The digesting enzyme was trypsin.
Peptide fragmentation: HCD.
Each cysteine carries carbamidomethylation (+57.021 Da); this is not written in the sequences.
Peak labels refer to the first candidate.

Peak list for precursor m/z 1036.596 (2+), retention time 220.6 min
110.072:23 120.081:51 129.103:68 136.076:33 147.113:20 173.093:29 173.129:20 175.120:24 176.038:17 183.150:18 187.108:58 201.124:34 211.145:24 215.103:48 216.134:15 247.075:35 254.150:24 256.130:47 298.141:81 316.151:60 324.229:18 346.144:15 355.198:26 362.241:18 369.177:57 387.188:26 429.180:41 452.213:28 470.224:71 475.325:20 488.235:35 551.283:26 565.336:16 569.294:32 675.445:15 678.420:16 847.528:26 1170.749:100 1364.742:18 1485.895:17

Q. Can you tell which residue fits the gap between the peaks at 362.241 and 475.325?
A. The residue matching the gap of 113.084 is leucine or isoleucine (L/I), residue mass 113.084.

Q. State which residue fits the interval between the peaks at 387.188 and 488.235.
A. The gap equals 101.047 and corresponds to threonine (T), which has a residue mass of 101.048.

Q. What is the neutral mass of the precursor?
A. That works out to 2071.177 Da: (m/z − 1.00728) × 2.

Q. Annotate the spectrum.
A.
| m/z | ion |
|---|---|
| 147.113 | y1 |
| 362.241 | y3 |
| 475.325 | y4 |
| 675.445 | y6 |
| 847.528 | y8 |
| 1170.749 | y11 |
| 1485.895 | y14 |
| 215.103 | b2 |
| 316.151 | b3 |
| 387.188 | b4 |
| 488.235 | b5 |
| 129.103 | y1-H2O |
| 298.141 | b3-H2O |
| 369.177 | b4-H2O |
| 470.224 | b5-H2O |
| 569.294 | b6-H2O |
| 187.108 | a2 |
| 173.093 | internal TA |
| 173.129 | internal VT-CO |
| 183.150 | internal LP-CO |
| 201.124 | internal VT |
| 211.145 | internal LP |
| 216.134 | internal SK |
| 324.229 | internal LPL |

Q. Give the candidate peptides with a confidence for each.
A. DVTATVDSLPLITASILSKK [99%]

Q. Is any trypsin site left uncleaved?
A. Yes; the enzyme missed 1, after K19.

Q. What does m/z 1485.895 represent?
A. The ion at m/z 1485.895 is y14, corresponding to the last 14 residues (DSLPLITASILSKK), charge 1+.

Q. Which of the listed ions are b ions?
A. b2, b3, b4 and b5.

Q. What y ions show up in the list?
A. y1, y3, y4, y6, y8, y11 and y14.